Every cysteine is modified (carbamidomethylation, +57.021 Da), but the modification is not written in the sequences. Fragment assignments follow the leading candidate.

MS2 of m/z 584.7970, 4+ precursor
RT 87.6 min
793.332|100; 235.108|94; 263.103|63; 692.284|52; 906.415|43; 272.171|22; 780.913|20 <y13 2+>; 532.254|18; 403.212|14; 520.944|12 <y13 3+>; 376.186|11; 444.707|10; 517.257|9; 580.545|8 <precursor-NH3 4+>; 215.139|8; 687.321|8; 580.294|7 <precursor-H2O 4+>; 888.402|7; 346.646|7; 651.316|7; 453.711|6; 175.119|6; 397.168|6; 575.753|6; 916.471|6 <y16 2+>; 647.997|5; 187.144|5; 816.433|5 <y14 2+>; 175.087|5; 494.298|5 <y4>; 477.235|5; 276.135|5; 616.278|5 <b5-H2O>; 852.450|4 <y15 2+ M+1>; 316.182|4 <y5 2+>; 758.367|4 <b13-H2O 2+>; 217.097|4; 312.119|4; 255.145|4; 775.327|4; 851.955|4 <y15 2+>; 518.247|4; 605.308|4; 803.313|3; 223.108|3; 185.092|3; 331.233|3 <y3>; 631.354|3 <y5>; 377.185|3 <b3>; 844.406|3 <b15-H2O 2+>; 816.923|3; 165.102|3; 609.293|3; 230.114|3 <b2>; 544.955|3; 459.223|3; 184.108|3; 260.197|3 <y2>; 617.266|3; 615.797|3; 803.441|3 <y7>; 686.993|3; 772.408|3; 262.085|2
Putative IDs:
  QTFQEAAPFRDLETAHYALK | 0.99
PTMs: none
Molecular formula: C106H158N28O32
Error: -0.3 ppm
Bond coverage: 11 of 19
From protein: Dolichyl-diphosphooligosaccharide--protein glycosyltransferase subunit 2 (NEMVEDRAFT_v1g245416, A7SI16)
Protein's organism: Nematostella vectensis
Another precursor seems to contribute: DFLTCEMPR [z=2] - 175.119 [y1], 263.103 [b2], 272.171 [y2], 376.186 [b3], 403.212 [y3], 477.235 [b4], 532.254 [y4], 692.284 [y5], 793.332 [y6], 906.415 [y7]

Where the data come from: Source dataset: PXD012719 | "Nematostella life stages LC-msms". The sample was sourced from Nematostella vectensis. Proteins were proteolysed with trypsin. Spectra from Q Exactive, fragmentation method HCD.